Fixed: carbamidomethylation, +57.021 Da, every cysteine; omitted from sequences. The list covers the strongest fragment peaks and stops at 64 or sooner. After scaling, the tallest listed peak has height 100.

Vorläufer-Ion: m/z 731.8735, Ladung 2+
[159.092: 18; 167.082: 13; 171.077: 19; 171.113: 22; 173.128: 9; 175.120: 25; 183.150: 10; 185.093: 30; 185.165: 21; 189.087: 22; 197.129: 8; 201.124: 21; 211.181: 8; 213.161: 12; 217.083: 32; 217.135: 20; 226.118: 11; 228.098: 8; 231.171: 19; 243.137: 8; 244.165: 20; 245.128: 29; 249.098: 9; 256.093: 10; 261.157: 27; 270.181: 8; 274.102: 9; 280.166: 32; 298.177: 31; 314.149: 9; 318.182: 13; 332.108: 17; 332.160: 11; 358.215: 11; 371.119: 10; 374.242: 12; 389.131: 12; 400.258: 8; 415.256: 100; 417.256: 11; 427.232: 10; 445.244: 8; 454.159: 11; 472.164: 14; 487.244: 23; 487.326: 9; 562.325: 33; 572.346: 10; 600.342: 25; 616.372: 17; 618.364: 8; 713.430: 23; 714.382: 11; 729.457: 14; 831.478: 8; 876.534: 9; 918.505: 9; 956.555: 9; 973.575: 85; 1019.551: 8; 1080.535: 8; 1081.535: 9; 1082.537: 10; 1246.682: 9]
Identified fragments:
973.575,y8
217.083,b2
261.157,y2
600.342,int. PFIEL
713.430,int. PFIELL
189.087,a2
332.108,b3
616.372,y5
472.164,b5-H2O
729.457,y6
374.242,y3
389.131,b4
358.215,int. PFI
371.119,b4-H2O
256.093,int. DGT-H2O
956.555,y8-NH3
1246.682,y11
876.534,y7
487.326,y4
274.102,int. DGT
Putative peptide: TDDGTPFIELLNK
Match probability: 99%
Formula: C65H103N15O23
Precursor error: -1.8 ppm
Measured neutral mass: 1461.732 Da

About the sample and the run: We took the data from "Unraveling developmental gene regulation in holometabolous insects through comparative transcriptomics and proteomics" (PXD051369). Sample organism: Bombyx mori. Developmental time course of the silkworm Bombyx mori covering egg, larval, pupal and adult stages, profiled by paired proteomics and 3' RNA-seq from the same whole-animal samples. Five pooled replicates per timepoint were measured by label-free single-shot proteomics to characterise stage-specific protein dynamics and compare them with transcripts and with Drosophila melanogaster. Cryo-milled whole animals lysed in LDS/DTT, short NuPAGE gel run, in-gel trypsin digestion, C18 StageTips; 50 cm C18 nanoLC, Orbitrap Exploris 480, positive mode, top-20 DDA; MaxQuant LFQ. The sample: material: whole animal; time: pupa, day 3 post-pupation; stage: pupa. Cleaved with trypsin. Acquisition: HCD on Orbitrap Exploris 480.